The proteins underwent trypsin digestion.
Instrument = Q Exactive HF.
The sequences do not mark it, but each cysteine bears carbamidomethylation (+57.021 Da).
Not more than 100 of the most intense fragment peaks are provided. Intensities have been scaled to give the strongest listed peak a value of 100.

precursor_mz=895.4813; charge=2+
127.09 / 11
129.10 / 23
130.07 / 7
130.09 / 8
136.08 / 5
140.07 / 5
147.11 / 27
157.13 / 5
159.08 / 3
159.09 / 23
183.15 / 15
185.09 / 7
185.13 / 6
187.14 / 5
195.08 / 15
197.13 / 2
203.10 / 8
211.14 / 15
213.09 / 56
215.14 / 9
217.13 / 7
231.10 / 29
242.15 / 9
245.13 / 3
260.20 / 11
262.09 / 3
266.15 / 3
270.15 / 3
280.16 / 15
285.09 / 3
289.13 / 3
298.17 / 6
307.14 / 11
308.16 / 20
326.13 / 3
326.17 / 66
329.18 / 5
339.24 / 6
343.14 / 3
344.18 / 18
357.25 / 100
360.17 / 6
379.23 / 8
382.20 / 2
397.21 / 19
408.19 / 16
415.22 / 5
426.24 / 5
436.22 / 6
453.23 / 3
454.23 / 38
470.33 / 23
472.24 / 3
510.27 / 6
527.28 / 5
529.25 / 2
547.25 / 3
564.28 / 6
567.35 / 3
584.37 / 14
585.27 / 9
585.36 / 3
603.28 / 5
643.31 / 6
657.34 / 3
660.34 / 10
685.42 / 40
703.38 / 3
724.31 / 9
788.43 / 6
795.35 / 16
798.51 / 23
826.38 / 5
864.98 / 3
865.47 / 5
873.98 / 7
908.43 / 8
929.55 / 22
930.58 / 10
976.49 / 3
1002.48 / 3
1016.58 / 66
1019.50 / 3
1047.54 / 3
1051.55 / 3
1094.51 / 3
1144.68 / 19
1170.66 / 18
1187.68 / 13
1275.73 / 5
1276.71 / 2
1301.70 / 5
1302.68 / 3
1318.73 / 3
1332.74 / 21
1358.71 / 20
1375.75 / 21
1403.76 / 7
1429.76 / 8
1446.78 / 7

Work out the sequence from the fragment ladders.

Taking the precursor at m/z 895.4813 with its charge of 2+, we get a neutral mass of 1788.948 Da.

y series (read from the C-terminus; start 19.018, water plus a proton):
y1 147.11: +128.09 = K
y2 260.20: +113.09 = L/I
y3 357.25: +97.05 = P
y4 470.33: +113.08 = L/I
y5 584.37: +114.04 = N
y6 685.42: +101.05 = T
y7 798.51: +113.09 = L/I
y8 929.55: +131.04 = M
y9 1016.58: +87.03 = S
y10 1187.68: +171.10 = K(+43.01)
y11 1318.73: +131.05 = M
y12 1375.75: +57.02 = G
y13 1446.78: +71.03 = A
From the final y ion to the whole peptide (MH+): 343.18 = an unread stretch

b ladder as read from the N-terminus, with a proton (1.007) as the base:
b2 231.10: +230.09 = a gap that may be E + T, or M + V (this step gives no order)
b3 344.18: +113.08 = L/I
b4 415.22: +71.04 = A
b5 472.24: +57.02 = G
b6 603.28: +131.04 = M

Together the steps give <230.09>LAGMK[Carbamyl]SMLTNLPLK, with each open stretch written as its mass. I and L are not distinguished.

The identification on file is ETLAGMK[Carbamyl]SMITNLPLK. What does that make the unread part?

The gap of 230.09 is ET, calculated 230.090.
Its calculated mass is 1788.948 Da, and the precursor gives 1788.948.

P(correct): 0.90
Peaks accounted for: y1 = 147.11 | y2 = 260.20 | y3 = 357.25 | y4 = 470.33 | y5 = 584.37 | y6 = 685.42 | y7 = 798.51 | y8 = 929.55 | y9 = 1016.58 | y10 = 1187.68 | y11 = 1318.73 | y12 = 1375.75 | y13 = 1446.78 | b2 = 231.10 | b3 = 344.18 | b4 = 415.22 | b5 = 472.24 | b6 = 603.28 | y1-H2O = 129.10 | y1-NH3 = 130.09 | y3-H2O = 339.24 | y5-NH3 = 567.35 | y10-NH3 = 1170.66 | y11-NH3 = 1301.70 | y12-NH3 = 1358.71 | y13-NH3 = 1429.76 | b2-H2O = 213.09 | b3-H2O = 326.17 | b4-H2O = 397.21 | b5-H2O = 454.23 | b6-H2O = 585.27 | a2 = 203.10 | int. LA-CO = 157.13 | int. LP-CO = 183.15 | int. LA = 185.13 | int. TL-CO = 187.14 | int. TL-H2O = 197.13 | int. LP = 211.14 | int. TL = 215.14 | int. LAG = 242.15 | int. MI = 245.13 | int. ITN = 329.18 | int. GMK[Carbamyl] = 360.17 | int. TNLP = 426.24